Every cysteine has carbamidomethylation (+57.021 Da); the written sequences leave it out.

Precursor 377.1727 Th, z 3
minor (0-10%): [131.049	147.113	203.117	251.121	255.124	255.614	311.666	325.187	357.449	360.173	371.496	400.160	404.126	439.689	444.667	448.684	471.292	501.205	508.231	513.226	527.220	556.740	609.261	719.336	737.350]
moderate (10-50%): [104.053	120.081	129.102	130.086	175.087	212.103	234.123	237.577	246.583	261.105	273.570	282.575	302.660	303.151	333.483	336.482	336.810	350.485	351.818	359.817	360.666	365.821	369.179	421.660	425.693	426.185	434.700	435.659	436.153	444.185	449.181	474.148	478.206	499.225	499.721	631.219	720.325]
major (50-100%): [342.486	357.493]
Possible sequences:
#1 NFMDLPNIK + a calcium ion in place of two protons (+37.947 Da) (site open) (probable)
Neutral mass: 1128.496 Da
Annotated peaks: 147.11 (y1 +K), 471.29 (y4 +PNI), 737.35 (y6 +D(ca)L), 369.18 (y6(2+)), 434.70 (y7(2+) +M), 508.23 (y8(2+) +F), 129.10 (y1-H2O), 130.09 (y1-NH3), 719.34 (y6-H2O), 720.33 (y6-NH3), 360.17 (y6-H2O(2+)), 360.67 (y6-NH3(2+)), 425.69 (y7-H2O(2+)), 426.19 (y7-NH3(2+)), 499.23 (y8-H2O(2+)), 499.72 (y8-NH3(2+)), 234.12 (a2), 371.50 (precursor-NH3(3+)), 325.19 (int. LPN), 104.05 (imm M), 120.08 (imm F)

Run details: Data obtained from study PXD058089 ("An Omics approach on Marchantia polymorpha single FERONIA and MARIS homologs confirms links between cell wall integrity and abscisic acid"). Organism(s): Marchantia polymorpha. The sample: run type: fraction series; material: thallus with rhizoids; pooled conditions: Tak-1, Tak-2, Mpfer-1, Mpmri-1; extract: strong cation exchange fractionation; fraction: SCX fraction 7. Proteolysis: trypsin. Data were collected with HCD fragmentation on Q Exactive Plus.